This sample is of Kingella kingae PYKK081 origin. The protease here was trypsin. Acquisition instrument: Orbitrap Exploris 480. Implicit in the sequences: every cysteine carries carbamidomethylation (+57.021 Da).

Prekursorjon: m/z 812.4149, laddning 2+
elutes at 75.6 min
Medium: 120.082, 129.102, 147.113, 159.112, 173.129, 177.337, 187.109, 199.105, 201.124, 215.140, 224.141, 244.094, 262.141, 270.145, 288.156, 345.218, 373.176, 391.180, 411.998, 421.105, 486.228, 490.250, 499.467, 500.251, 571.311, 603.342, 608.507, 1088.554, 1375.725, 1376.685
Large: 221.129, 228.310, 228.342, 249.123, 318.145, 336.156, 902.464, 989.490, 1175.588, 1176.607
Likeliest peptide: TFSISVSGNQLVEDK (confident, 99%)
Mods: none
Chemical formula: C70H114N18O26
Precursor error: +0.0 ppm
Explained intensity: 73%
Backbone bonds with an ion: 11 of 14
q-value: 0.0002
Marked peaks: 120.082 = imm(F) | 129.102 = y1-H2O | 147.113 = y1 | 159.112 = internal-SV-CO | 173.129 = internal-SI-CO | 187.109 = internal-SV | 201.124 = internal-SI | 221.129 = a2 | 249.123 = b2 | 262.141 = y2 | 270.145 = internal-SIS-H2O | 288.156 = internal-SIS | 318.145 = b3-H2O | 336.156 = b3 | 373.176 = y3-H2O | 391.180 = y3 | 490.250 = y4 | 603.342 = y5 | 902.464 = y8 | 989.490 = y9 | 1088.554 = y10 | 1175.588 = y11 | 1375.725 = y13